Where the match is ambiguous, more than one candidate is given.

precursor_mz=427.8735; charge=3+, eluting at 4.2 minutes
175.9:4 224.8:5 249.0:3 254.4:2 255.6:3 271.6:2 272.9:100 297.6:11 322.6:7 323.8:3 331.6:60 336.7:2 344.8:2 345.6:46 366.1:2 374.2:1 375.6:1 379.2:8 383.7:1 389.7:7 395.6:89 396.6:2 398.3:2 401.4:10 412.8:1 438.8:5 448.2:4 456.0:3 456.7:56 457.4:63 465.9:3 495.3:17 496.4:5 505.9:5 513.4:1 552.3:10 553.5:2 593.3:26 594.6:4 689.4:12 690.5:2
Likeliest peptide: (tmt)-AHGGHPGS(ph)PR (99%)
Molecular formula: C48[13C]4H82N18[15N]O17P; Precursor error: +0.7 ppm; Matched intensity: 47%; Bonds covered: 3 of 9; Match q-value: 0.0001; Source protein: Proline-rich transmembrane protein 2 (Prrt2, E9PUL5); Residues: 237-246; Species: Mus musculus; Precursor neutral mass: 1280.599 Da
Ions assigned: 297.6 y5^2; 345.6 b5^2; 395.6 prec-H3PO4^3; 398.3 y4-H3PO4; 456.7 b8-H3PO4^2; 495.3 b3; 496.4 b3 iso1; 552.3 b4; 553.5 b4 iso1; 593.3 y5; 689.4 b5; 690.5 b5 iso1

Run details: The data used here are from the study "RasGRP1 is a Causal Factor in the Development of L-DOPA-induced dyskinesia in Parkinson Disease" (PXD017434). The sample was prepared from Mus musculus. Conditions of this sample: material: striatum; treatment: L-DOPA; extract: phosphopeptide enrichment (Fe-NTA). The protein sample was treated with trypsin for digestion. The measurements used Orbitrap Fusion as the mass spectrometer and CID for fragmentation. Expect fragment mass errors of up to 0.5 m/z.